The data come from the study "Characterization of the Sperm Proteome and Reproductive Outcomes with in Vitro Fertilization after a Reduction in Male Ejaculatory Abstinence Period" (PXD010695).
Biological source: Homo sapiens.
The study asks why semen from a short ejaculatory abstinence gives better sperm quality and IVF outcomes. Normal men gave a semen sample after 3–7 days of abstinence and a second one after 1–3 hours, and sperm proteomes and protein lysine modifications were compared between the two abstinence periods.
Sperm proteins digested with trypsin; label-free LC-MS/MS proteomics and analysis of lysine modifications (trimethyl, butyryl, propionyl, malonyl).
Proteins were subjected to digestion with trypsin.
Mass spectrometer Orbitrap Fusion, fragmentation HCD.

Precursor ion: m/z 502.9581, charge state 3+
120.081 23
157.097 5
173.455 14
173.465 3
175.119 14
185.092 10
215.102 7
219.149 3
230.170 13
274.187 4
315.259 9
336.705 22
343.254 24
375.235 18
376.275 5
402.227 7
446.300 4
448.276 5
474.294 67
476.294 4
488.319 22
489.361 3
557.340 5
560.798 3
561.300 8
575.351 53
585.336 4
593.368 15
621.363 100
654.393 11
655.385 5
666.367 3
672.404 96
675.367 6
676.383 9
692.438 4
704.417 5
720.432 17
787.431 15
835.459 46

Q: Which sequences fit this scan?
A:
1. (+229.16)-IMFVDPSLTVR: 0.99

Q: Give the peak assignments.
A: 621.363 -> b3, 672.404 -> y6, 474.294 -> b2, 575.351 -> y5, 835.459 -> b5, 343.254 -> b1, 120.081 -> immonium F, 488.319 -> y4, 336.705 -> y6++, 375.235 -> y3, 720.432 -> b4, 787.431 -> y7, 593.368 -> a3, 175.119 -> y1, 230.170 -> intact tag, 654.393 -> y6-H2O, 185.092 -> internal-PS, 315.259 -> a1, 215.102 -> internal-VD, 157.097 -> internal-PS-CO, 557.340 -> y5-H2O, 446.300 -> a2, 274.187 -> y2, 692.438 -> a4